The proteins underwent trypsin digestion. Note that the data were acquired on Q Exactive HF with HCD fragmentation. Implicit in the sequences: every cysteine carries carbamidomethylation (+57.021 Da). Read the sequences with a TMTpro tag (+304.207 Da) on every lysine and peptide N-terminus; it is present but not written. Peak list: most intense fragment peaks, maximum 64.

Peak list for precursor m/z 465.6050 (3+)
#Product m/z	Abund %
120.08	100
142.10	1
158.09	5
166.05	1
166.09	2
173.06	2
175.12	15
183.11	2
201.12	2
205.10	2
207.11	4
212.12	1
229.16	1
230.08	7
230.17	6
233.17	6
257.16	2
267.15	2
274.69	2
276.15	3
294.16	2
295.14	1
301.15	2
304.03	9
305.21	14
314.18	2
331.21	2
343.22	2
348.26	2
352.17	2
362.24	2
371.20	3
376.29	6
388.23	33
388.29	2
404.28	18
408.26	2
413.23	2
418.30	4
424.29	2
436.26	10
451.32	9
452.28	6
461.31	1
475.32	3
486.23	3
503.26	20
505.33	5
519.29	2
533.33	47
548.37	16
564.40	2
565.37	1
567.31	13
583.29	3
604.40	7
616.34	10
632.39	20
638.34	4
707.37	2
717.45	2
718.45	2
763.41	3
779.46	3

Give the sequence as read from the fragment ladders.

The precursor sits at m/z 465.6050 with charge 3+, so the neutral mass is 1393.793 Da.

y series, C-terminal end first, starting from the mass of water plus a proton (19.018):
y1 175.12: +156.10 = R
y(n) 331.21: +156.09 = a gap (could be R, or G + V, in either order)
y(n) 388.23: +57.02 = G
y(n) 503.26: +115.03 = D
y(n) 616.34: +113.08 = L/I
y(n) 763.41: +147.07 = F
The whole peptide (MH+) lies 631.39 above the last y ion, matching a stretch that the mass alone does not identify

b series (read from the N-terminus; start 1.007, a proton):
b1 404.28: +403.27 = V with the terminal +304.21
b2 533.33: +129.05 = E
b3 632.39: +99.06 = V
b4 779.46: +147.07 = F

These singly charged ions give only part of the sequence: VEVFLDG(156.09 Da)R. Read L as L or I.

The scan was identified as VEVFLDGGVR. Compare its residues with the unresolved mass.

156.09 = GV (calculated 156.090)
The peptide's calculated mass is 1393.789 Da.

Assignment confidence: 99%
Peaks accounted for: 120.08 is imm. F; 158.09 is y1-NH3; 173.06 is internal-DG; 175.12 is y1; 230.08 is internal-DGG; 257.16 is y2-NH3; 305.21 is whole tag; 314.18 is y3-NH3; 331.21 is y3; 371.20 is y4-NH3; 376.29 is a1; 388.23 is y4; 404.28 is b1; 486.23 is y5-NH3; 503.26 is y5; 505.33 is a2; 533.33 is b2; 604.40 is a3; 616.34 is y6; 632.39 is b3; 763.41 is y7; 779.46 is b4